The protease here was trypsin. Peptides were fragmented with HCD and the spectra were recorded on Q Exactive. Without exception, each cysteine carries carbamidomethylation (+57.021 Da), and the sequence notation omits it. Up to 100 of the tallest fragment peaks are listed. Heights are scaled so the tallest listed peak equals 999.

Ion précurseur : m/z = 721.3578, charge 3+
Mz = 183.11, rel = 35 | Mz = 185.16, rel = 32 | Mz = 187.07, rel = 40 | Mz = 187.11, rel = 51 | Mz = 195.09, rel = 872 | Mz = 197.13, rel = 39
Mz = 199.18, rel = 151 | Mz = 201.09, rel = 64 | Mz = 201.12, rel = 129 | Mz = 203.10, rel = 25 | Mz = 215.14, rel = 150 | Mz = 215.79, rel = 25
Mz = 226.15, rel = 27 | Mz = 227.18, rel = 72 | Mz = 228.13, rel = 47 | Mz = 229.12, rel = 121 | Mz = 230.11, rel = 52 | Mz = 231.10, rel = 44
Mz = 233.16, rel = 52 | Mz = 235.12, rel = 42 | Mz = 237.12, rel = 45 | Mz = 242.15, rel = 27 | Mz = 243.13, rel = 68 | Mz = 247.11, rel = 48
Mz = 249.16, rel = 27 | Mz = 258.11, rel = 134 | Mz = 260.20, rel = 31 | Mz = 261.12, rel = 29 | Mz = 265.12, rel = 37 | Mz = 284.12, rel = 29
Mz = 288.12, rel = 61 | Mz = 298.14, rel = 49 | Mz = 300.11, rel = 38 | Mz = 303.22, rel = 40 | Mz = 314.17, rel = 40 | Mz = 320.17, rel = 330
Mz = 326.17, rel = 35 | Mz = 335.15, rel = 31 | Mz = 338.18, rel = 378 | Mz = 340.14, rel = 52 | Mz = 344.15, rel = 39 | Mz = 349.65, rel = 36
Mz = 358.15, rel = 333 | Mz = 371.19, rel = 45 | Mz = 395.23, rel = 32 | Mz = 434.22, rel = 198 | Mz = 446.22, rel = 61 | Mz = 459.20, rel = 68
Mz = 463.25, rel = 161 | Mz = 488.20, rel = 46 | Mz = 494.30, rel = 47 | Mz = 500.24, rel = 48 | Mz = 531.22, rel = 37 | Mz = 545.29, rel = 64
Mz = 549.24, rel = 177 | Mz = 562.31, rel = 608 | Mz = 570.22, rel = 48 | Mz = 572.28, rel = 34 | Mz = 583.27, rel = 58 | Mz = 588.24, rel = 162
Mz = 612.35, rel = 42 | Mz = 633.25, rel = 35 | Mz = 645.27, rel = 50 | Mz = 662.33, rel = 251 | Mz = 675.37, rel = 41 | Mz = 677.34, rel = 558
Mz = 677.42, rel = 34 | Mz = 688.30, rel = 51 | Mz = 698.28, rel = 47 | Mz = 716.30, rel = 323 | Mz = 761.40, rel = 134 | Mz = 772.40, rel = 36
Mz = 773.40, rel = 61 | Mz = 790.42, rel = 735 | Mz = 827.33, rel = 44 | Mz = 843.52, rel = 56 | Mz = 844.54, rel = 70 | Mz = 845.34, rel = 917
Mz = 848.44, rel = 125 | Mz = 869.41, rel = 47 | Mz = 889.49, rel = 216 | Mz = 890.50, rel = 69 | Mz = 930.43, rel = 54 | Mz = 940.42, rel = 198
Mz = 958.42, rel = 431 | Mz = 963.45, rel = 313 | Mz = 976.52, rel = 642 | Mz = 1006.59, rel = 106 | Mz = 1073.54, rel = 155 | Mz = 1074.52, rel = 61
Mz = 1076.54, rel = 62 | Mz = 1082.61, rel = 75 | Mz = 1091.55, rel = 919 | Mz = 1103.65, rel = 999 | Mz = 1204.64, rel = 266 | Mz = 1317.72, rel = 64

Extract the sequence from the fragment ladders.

From precursor m/z 721.3578 and charge 3+, the neutral mass comes to 2161.052 Da.

Here is the y series, read from the C-terminus and starting from water plus a proton (19.018):
y2 303.22: +284.20 = a mass that would fit K + R
y3 463.25: +160.03 = C(+57.02)
y4 562.31: +99.06 = V
y5 677.34: +115.03 = D
y6 790.42: +113.08 = L/I
y7 889.49: +99.07 = V
y8 976.52: +87.03 = S
y9 1091.55: +115.03 = D
y10 1204.64: +113.09 = L/I
y11 1317.72: +113.08 = L/I
Remainder from the last y ion to MH+: 844.34 = a gap, left open

With a proton (1.007) as the starting point, the b ladder from the N-terminus reads:
b2 195.09: +194.08 = a mass that would fit G + H
b3 358.15: +163.06 = Y
b4 459.20: +101.05 = T
b5 588.24: +129.04 = E
b6 645.27: +57.03 = G
b7 716.30: +71.03 = A
b8 845.34: +129.04 = E
b9 958.42: +113.08 = L/I

Combined: <gap 194.08>YTEGAELLDSVLDVC<gap 284.20>. These steps give only the mass of each gap. Leu and Ile weigh the same, so both are written L.

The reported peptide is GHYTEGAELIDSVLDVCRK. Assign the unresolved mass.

194.08: GH, 194.080 by calculation
284.20: RK, 284.196 by calculation
Total: 2161.047 Da calculated, 2161.052 Da from the precursor.

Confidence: confident, 98%
Assigned peaks: 1091.55 -> y9 | 845.34 -> b8 | 195.09 -> b2 | 790.42 -> y6 | 976.52 -> y8 | 562.31 -> y4 | 677.34 -> y5 | 958.42 -> b9 | 358.15 -> b3 | 716.30 -> b7 | 1204.64 -> y10 | 889.49 -> y7 | 940.42 -> b9-H2O | 588.24 -> b5 | 463.25 -> y3 | 1073.54 -> y9-H2O | 199.18 -> internal-LI-CO | 215.14 -> internal-EL-CO | 258.11 -> internal-EGA | 201.12 -> internal-ID-CO | 229.12 -> internal-ID | 227.18 -> internal-LI | 243.13 -> internal-EL | 459.20 -> b4 | 545.29 -> y4-NH3 | 201.09 -> internal-AE | 1317.72 -> y11 | 446.22 -> y3-NH3 | 288.12 -> internal-TEG | 1074.52 -> y9-NH3 | 773.40 -> y6-NH3 | 930.43 -> b17++ | 340.14 -> b3-H2O | 688.30 -> a7 | 187.11 -> internal-SV | 645.27 -> b6 | 570.22 -> b5-H2O | 247.11 -> internal-YT-H2O | 698.28 -> b7-H2O | 371.19 -> internal-GAEL | 237.12 -> internal-YT-CO | 827.33 -> b8-H2O | 231.10 -> internal-TE | 314.17 -> internal-AEL | 187.07 -> internal-EG | 303.22 -> y2 | 531.22 -> internal-HYTE | 265.12 -> internal-YT | 349.65 -> b7-H2O++ | 203.10 -> internal-TE-CO